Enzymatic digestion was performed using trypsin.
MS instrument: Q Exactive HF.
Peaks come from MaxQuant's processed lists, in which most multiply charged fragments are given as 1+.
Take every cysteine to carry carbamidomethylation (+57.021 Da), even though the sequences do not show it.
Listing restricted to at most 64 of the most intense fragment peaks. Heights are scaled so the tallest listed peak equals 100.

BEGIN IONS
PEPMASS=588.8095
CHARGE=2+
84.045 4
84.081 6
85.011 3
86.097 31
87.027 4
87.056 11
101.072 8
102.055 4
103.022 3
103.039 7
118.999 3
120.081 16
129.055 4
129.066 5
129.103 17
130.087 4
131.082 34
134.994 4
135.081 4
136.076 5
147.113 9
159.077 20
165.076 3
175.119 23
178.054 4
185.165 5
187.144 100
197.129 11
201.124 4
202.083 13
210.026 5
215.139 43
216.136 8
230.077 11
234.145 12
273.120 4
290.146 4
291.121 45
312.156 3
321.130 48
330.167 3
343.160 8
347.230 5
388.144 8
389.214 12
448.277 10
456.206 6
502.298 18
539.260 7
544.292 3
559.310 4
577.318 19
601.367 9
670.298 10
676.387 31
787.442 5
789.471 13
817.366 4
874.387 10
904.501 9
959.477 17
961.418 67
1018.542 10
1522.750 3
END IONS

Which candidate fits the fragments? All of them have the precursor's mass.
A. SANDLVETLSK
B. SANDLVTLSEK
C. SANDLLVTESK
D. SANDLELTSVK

A (SANDLVETLSK). Matching the b and y ions to the spectrum gives 12 for A, 9 for B, 9 for C and 8 for D.

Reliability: secure
Fragment assignments: 131.082 = a2+, 676.387 = y6+, 86.097 = imm. L/I, 159.077 = b2+, 577.318 = y5+, 129.103 = y1-H2O+, 789.471 = y7+, 234.145 = y2+, 87.056 = imm. N, 1018.542 = y9+, 448.277 = y4+, 147.113 = y1+, 904.501 = y8+, 343.160 = NDL internal, 216.136 = y2-H2O+, 388.144 = b4+, 84.081 = imm. K-NH3, 347.230 = y3+, 130.087 = y1-NH3+, 559.310 = y5-H2O+, 273.120 = b3+, 102.055 = imm. E, 84.045 = imm. E-H2O, 330.167 = VET internal, 312.156 = VET-H2O internal